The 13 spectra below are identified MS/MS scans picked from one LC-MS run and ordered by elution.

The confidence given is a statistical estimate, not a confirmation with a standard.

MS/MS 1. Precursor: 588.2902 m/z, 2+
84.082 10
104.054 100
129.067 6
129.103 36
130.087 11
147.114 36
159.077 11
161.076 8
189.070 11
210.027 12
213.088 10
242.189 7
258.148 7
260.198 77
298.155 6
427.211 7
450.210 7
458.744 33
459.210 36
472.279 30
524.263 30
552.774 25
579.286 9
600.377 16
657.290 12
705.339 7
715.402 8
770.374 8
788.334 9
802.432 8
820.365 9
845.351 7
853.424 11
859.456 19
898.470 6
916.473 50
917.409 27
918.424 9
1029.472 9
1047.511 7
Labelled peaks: y1 +K at 147.11 | y2 +L at 260.20 | y4 +PD at 472.28 | y5 +K at 600.38 | y6 +D at 715.40 | y7 +S at 802.43 | y8 +G at 859.46 | y9 +G at 916.47 | y9(2+) at 458.74 | y10 +M at 1047.51 | y10(2+) at 524.26 | y11(2+) +G at 552.77 | b2 +AG at 129.07 | b11 at 1029.47 | y1-H2O at 129.10 | y1-NH3 at 130.09 | y2-H2O at 242.19 | y9-H2O at 898.47 | precursor-H2O(2+) at 579.29 | int. GM-CO at 161.08 | int. GM at 189.07 | int. PD at 213.09 | imm K-NH3 at 84.08 | imm M at 104.05
Peptide: AGMGGSDKPDLK
ID confidence: 0.99
Order not shown by the fragments: P9-D10

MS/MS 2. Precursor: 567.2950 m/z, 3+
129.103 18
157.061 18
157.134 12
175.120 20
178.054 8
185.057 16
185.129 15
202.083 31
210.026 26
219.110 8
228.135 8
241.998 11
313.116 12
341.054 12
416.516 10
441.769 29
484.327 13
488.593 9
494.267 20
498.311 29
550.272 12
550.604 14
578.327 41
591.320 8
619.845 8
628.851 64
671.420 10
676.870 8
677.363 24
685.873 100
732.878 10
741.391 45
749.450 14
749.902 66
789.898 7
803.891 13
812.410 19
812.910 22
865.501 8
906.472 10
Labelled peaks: y1 +R at 175.12 | y4 +PLV at 484.33 | y7(2+) +NQR at 441.77 | y8(2+) +I at 498.31 | y9(2+) +C[+57.0215] at 578.33 | y10(2+) +T at 628.85 | y11(2+) +N at 685.87 | y12(2+) +Q at 749.90 | b2 +SN at 202.08 | y7-NH3 at 865.50 | y10-H2O(2+) at 619.85 | y11-H2O(2+) at 676.87 | y11-NH3(2+) at 677.36 | y12-NH3(2+) at 741.39 | b2-NH3 at 185.06 | b3-NH3 at 313.12 | int. IN at 228.14
Peptide: SNQNTC[+57.0215]INQRPLVR
ID confidence: 0.99
Order not shown by the fragments: S1-N2, N8-R10, P11-V13

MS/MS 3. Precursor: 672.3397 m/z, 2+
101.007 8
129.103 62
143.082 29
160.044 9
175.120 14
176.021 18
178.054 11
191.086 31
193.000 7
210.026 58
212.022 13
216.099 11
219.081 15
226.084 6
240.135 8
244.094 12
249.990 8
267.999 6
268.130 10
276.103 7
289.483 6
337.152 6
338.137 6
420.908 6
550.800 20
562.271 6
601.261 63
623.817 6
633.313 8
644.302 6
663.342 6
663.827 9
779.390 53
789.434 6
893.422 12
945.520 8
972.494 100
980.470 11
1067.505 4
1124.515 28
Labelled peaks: y1 +R at 175.12 | y5 at 562.27 | y6 +A at 633.31 | y9 +PEL at 972.49 | y10(2+) +K at 550.80 | b2 +NE at 244.09 | b2-H2O at 226.08 | a2 at 216.10 | precursor-H2O(2+) at 663.34 | precursor-NH3(2+) at 663.83
Peptide: NEKPELAWSGGR
ID confidence: 0.90
Order not shown by the fragments: N1-E2, P4-L6, W8-G11
Probable second peptide in the scan: SMGSSNPYNMVR, 2+, precursor 671.80. Ions: b2 at 219.08 | b3 at 276.10 | y6 at 779.39 | y8 at 980.47 | y9 at 1067.51 | y10 at 1124.52

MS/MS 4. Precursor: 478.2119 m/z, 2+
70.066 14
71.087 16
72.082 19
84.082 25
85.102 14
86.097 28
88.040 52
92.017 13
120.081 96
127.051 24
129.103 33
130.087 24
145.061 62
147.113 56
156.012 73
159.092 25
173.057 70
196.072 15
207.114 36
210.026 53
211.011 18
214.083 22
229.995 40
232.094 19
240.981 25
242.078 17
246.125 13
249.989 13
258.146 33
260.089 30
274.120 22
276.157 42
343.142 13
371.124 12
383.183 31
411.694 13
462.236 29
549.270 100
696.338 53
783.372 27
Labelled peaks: y1 +K at 147.11 | y2 +E at 276.16 | y3 +W at 462.24 | y4 +S at 549.27 | y5 +F at 696.34 | y6 +S at 783.37 | b2 +DG at 173.06 | b3 +S at 260.09 | y1-H2O at 129.10 | y1-NH3 at 130.09 | y2-H2O at 258.15 | y6-H2O(2+) at 383.18 | y7-H2O(2+) at 411.69 | b3-H2O at 242.08 | a1 at 88.04 | a2 at 145.06 | a3 at 232.09 | int. SW-CO at 246.13 | int. SW at 274.12 | imm K-NH3 at 84.08 | imm F at 120.08 | imm W at 159.09
Peptide: DGSFSWEK
ID confidence: 0.99
Order not shown by the fragments: D1-G2

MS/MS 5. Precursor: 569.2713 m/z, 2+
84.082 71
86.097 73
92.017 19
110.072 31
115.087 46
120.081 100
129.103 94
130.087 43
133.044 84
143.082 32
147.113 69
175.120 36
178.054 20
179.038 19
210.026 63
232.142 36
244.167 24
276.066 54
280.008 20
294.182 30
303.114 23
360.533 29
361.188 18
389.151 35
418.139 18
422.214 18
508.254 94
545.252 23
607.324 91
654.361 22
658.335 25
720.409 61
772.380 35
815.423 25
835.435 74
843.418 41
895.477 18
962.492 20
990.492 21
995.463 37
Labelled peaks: y1 +R at 175.12 | y2 +G at 232.14 | y3 +E at 361.19 | y4 +F at 508.25 | y5 +V at 607.32 | y6 +L at 720.41 | y7 +D at 835.44 | y8 +C[+57.0215] at 995.46 | b2 +AA at 143.08 | b3 +C[+57.0215] at 303.11 | b4 +D at 418.14 | a2 at 115.09 | int. C[+57.0215]D at 276.07 | int. C[+57.0215]DL at 389.15 | imm L/I at 86.10 | imm F at 120.08 | imm C(cam) at 133.04
Peptide: AAC[+57.0215]DLVFEGR
ID confidence: 0.99
Order not shown by the fragments: none
Probable second peptide in the scan: RMEGAINAFK, 2+, precursor 568.80. Ions: y1 at 147.11 | y2 at 294.18 | b5 at 545.25 | b6 at 658.34 | b7 at 772.38 | b8 at 843.42 | b9 at 990.49

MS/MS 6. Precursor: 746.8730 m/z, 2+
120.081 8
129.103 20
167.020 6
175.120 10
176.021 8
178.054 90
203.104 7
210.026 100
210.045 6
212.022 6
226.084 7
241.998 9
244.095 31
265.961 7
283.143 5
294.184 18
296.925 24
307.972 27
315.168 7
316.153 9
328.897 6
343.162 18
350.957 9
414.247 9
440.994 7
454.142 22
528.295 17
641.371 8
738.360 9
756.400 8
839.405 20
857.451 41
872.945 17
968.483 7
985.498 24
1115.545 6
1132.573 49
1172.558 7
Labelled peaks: y1 +R at 175.12 | y4 +PAA at 414.25 | y5 +N at 528.30 | y6 +I at 641.37 | y7 +D at 756.40 | y8 +T at 857.45 | y9 +Q at 985.50 | y10 +F at 1132.57 | y9-NH3 at 968.48 | y10-NH3 at 1115.55 | b3-H2O at 244.10 | b4-H2O at 343.16 | precursor-NH3(2+) at 738.36 | imm F at 120.08
Peptide: SSSVFQTDINPAAR
ID confidence: 0.99
Order not shown by the fragments: S1-V4, P11-A13

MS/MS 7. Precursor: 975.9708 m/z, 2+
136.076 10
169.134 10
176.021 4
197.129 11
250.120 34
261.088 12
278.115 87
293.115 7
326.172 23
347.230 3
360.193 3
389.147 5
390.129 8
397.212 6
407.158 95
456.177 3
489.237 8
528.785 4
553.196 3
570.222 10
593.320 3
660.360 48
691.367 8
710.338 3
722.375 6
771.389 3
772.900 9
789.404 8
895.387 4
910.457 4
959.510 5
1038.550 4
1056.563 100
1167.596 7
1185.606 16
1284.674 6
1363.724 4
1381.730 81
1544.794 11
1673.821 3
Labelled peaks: y3 +TVK at 347.23 | y6 +PSE at 660.36 | y7 +E at 789.40 | y9 +GL at 959.51 | y10 +P at 1056.56 | y10(2+) at 528.79 | y11 +E at 1185.61 | y12 +V at 1284.67 | y13 +P at 1381.73 | y13(2+) at 691.37 | y14 +Y at 1544.79 | y14(2+) at 772.90 | y15 +E at 1673.82 | b2 +NY at 278.12 | b3 +E at 407.16 | b4 +Y at 570.22 | b7 +PVE at 895.39 | y7-H2O at 771.39 | y10-H2O at 1038.55 | y11-H2O at 1167.60 | y13-H2O at 1363.72 | b2-NH3 at 261.09 | b3-H2O at 389.15 | b3-NH3 at 390.13 | b4-NH3 at 553.20 | a2 at 250.12 | int. PV-CO at 169.13 | int. PV at 197.13 | int. YE at 293.12 | int. PVE at 326.17 | int. YPV at 360.19 | int. EPGL at 397.21 | int. YEY at 456.18 | int. EYPV at 489.24 | imm Y at 136.08
Peptide: NYEYPVEPGLEPSETVK
ID confidence: 0.99
Order not shown by the fragments: N1-Y2, G9-L10, P12-E14, T15-K17

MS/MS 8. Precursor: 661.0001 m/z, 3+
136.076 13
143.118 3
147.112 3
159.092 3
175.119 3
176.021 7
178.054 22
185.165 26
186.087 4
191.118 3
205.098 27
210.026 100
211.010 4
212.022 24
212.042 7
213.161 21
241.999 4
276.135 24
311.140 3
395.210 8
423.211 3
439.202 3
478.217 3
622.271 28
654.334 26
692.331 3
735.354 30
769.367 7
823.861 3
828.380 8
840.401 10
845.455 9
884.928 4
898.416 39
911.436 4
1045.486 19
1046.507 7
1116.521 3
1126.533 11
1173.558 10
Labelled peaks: y1 +R at 175.12 | y6 at 654.33 | y7 +D at 769.37 | y8 +A at 840.40 | y9 +A at 911.44 | y11 +SQ at 1126.53 | y16(2+) at 828.38 | y17(2+) +I at 884.93 | b2 +LV at 213.16 | a2 at 185.17 | imm W at 159.09
Peptide: LVISWANASQAADPASHSR
ID confidence: 0.90
Order not shown by the fragments: L1-V2, S4-A8, S9-Q10, P14-S18

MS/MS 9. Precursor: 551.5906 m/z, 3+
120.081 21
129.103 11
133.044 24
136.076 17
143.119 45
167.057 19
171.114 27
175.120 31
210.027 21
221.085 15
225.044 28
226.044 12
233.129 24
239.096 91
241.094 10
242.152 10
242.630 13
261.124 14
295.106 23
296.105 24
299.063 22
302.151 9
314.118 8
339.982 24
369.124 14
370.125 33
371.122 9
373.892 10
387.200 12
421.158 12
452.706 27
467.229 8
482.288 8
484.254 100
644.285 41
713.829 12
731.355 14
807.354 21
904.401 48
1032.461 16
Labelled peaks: y1 +R at 175.12 | y3 +PD at 387.20 | y4 +P at 484.25 | y4(2+) at 242.63 | y5 +C[+57.0215] at 644.29 | y6 +Y at 807.35 | y7 +P at 904.40 | y7(2+) at 452.71 | y9 +GA at 1032.46 | b2 +GL at 171.11 | b3 +A at 242.15 | y4-NH3 at 467.23 | b8-H2O at 731.36 | a2 at 143.12 | int. PY-CO at 233.13 | int. PY at 261.12 | int. PYC[+57.0215] at 421.16 | imm F at 120.08 | imm C(cam) at 133.04 | imm Y at 136.08
Peptide: GLATFMGAPYC[+57.0215]PPDR
ID confidence: 0.99
Order not shown by the fragments: G1-L2, T4-M6, G7-A8, P13-D14

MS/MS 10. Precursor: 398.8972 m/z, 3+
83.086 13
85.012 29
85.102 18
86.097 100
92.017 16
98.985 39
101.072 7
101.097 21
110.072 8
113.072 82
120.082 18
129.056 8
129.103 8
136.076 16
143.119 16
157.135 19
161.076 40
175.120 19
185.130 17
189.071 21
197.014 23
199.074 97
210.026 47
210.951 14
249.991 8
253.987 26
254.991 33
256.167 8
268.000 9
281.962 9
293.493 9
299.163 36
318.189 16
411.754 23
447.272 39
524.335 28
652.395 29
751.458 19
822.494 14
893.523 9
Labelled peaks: y1 +R at 175.12 | y4 +HLV at 524.34 | y5 +Q at 652.40 | y6 +V at 751.46 | y7 +A at 822.49 | y7(2+) at 411.75 | y8(2+) +A at 447.27 | b2 +GM at 189.07 | y5-NH3(2+) at 318.19 | a2 at 161.08 | int. IAA at 256.17 | imm L/I at 86.10 | imm Q at 101.07 | imm H at 110.07
Peptide: GMIAAVQHLVR
ID confidence: 0.99
Order not shown by the fragments: G1-M2, H8-V10

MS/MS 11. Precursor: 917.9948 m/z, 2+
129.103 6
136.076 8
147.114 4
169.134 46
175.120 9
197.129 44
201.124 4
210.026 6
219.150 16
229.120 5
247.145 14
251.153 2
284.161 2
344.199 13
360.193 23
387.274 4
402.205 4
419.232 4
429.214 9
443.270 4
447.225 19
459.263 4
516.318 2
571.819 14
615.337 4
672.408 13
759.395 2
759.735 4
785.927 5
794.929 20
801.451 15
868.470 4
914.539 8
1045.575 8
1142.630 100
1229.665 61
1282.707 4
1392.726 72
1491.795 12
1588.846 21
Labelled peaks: y1 +R at 175.12 | y3 +IV at 387.27 | y4 +E at 516.32 | y6 +GV at 672.41 | y7 +E at 801.45 | y8 +I at 914.54 | y9 +M at 1045.58 | y10 +P at 1142.63 | y10(2+) at 571.82 | y11 +S at 1229.67 | y11(2+) at 615.34 | y12 +Y at 1392.73 | y13 +V at 1491.80 | y14 +P at 1588.85 | y14(2+) at 794.93 | y15(2+) +F at 868.47 | b2 +VF at 247.15 | b3 +P at 344.20 | b4 +V at 443.27 | y14-H2O(2+) at 785.93 | a2 at 219.15 | int. PV-CO at 169.13 | int. PV at 197.13 | int. VE-CO at 201.12 | int. VE at 229.12 | int. PVY at 360.19 | int. PVYS at 447.23 | imm Y at 136.08
Peptide: VFPVYSPMIEGVEIVR
ID confidence: 0.99
Order not shown by the fragments: G11-V12, I14-V15

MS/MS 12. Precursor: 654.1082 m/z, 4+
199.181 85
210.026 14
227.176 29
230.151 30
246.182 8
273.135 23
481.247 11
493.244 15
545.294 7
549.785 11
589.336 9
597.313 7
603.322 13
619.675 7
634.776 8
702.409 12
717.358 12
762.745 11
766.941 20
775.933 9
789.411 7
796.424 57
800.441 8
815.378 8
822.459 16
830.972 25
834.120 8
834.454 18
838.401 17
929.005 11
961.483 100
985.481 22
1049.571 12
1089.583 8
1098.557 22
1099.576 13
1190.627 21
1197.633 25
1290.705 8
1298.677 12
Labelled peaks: y2 +VK at 246.18 | y5 +PEM at 603.32 | y6 +N at 717.36 | y8 +PF at 961.48 | y8(2+) at 481.25 | y9 +K at 1089.58 | y9(2+) at 545.29 | y10 +T at 1190.63 | y20(3+) at 762.75 | y21(3+) +T at 796.42 | y22(3+) +L at 834.12 | b2 +LL at 227.18 | a2 at 199.18 | int. TK at 230.15 | y22(3+) M+1 at 834.45
Peptide: LLTGERPEPAFLVTKPFNPEMVK
ID confidence: 0.90
Order not shown by the fragments: G4-V13, P16-F17, P19-M21, V22-K23

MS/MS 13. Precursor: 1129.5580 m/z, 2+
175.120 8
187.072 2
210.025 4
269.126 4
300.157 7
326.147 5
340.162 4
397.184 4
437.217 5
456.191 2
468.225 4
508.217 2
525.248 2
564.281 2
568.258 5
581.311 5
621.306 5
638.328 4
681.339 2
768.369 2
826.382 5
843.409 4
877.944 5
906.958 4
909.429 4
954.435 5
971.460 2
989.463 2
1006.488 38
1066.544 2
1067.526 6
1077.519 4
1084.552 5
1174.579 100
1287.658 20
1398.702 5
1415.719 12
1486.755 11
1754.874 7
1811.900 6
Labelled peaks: y1 +R at 175.12 | y3 +FD at 437.22 | y4 +M at 568.26 | y5 +L at 681.34 | y7 +PM at 909.43 | y8 +P at 1006.49 | y9 +A at 1077.52 | y10 +P at 1174.58 | y11 +L at 1287.66 | y12 +Q at 1415.72 | y13 +A at 1486.76 | y16 +PGN at 1754.87 | y16(2+) at 877.94 | y17 +G at 1811.90 | b2 +GE at 187.07 | b3 +L at 300.16 | b9 at 843.41 | b10 +Q at 971.46 | b11 +L at 1084.55 | y8-NH3 at 989.46 | y12-NH3 at 1398.70 | b9-NH3 at 826.38 | b10-NH3 at 954.44 | b11-H2O at 1066.54 | b11-NH3 at 1067.53 | int. PGN at 269.13 | int. GPGN at 326.15 | int. PGNA at 340.16 | int. PGNAQ at 468.23
Peptide: GELFGPGNAQLPAPPMLMFDR
ID confidence: 0.99
Order not shown by the fragments: G1-E2, P6-N8, P15-M16, F19-D20

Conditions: Enzyme: trypsin. Source instrument: Q Exactive.